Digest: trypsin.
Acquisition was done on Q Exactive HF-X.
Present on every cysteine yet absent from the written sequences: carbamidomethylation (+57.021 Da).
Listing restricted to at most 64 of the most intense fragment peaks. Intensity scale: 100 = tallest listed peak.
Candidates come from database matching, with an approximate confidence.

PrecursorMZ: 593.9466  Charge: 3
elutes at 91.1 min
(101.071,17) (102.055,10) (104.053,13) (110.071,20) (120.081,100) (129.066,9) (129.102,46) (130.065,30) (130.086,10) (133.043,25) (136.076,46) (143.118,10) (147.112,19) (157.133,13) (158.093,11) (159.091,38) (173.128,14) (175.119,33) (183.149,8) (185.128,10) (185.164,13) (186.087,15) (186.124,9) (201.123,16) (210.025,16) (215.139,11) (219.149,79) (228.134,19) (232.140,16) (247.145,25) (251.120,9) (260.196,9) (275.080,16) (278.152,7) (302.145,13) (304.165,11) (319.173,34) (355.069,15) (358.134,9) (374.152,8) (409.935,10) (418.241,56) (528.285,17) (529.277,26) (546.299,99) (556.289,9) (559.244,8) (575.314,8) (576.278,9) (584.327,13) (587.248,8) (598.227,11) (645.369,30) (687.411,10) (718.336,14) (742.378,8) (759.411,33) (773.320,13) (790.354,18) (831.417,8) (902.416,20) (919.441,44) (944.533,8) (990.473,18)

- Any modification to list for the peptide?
  No modifications to list.

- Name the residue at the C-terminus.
  Arginine [R].

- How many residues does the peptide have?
  16 residues in total.

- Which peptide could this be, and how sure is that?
  FVGADNWACNVQVSGR (very high, 99%)

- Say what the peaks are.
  [(101.07, "imm. Q"), (120.08, "imm. F"), (129.07, "internal GA"), (133.04, "imm. C(cam)"), (158.09, "y1-NH3"), (159.09, "imm. W"), (175.12, "y1"), (219.15, "a2"), (228.13, "internal VQ"), (232.14, "y2"), (247.15, "b2"), (275.08, "internal CN"), (302.15, "y3-NH3"), (304.17, "b3"), (319.17, "y3"), (358.13, "internal GADN"), (374.15, "internal CNV"), (418.24, "y4"), (528.29, "y5-H2O"), (529.28, "y5-NH3"), (546.30, "y5"), (587.25, "b6-NH3"), (645.37, "y6"), (742.38, "y7-NH3"), (759.41, "y7"), (773.32, "b7-NH3"), (790.35, "b7"), (902.42, "y8-NH3"), (919.44, "y8"), (990.47, "y9")]

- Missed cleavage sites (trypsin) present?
  There are none.

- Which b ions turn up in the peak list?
  b2, b3 and b7.

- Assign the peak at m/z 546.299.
  The signal at m/z 546.299 is annotated y5: the last 5 residues (QVSGR), charge 1+.

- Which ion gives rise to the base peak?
  The peak at m/z 120.081 is assigned to imm. F, which represents the immonium ion of phenylalanine.